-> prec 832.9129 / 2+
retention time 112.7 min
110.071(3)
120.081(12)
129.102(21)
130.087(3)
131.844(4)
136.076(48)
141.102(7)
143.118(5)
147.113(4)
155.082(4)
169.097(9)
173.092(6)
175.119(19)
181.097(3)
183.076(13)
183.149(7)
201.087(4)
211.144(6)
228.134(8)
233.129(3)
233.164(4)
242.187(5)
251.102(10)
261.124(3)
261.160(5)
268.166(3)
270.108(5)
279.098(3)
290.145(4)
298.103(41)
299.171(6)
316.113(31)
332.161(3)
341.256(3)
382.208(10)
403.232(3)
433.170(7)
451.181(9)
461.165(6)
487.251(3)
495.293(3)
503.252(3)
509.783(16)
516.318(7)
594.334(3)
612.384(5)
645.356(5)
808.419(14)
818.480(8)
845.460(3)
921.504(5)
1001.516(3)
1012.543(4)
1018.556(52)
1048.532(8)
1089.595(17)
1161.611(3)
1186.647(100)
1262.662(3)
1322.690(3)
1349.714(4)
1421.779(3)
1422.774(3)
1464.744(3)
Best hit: EADYPAPLYELIDR, probability 99%
PTMs: none
Matched intensity: 72%
Bond coverage: 12 of 13
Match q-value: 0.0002
Source protein: GH18 domain-containing protein (GEV33_010561, A0A8J6HD61)
Protein positions: 249-262
Neutral mass: 1663.811 Da
Order taken from the database: E1-A2
Fragment annotation:
y1	175.119
y2	290.145
y3	403.232
y4	516.318
y5	645.356
y6	808.419
y7	921.504
y8	1018.556
y8 2+	509.783
y9	1089.595
y10	1186.647
y11	1349.714
y12	1464.744
b2	201.087
b3	316.113
b2-H2O	183.076
b3-H2O	298.103
b4-H2O	461.165
a2	173.092
PA-CO internal	141.102
PA internal	169.097
PL-CO internal	183.149
PL internal	211.144
YP-CO internal	233.129
DY-CO internal	251.102
YP internal	261.124
DY internal	279.098
YPA internal	332.161
PLYE internal	503.252
immonium Y	136.076

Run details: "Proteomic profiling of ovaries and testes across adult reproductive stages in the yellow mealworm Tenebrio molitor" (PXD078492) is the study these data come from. This sample is of Tenebrio molitor origin. Peptides were produced with trypsin as the protease. Fragmentation was carried out by HCD, with Q Exactive HF as the instrument.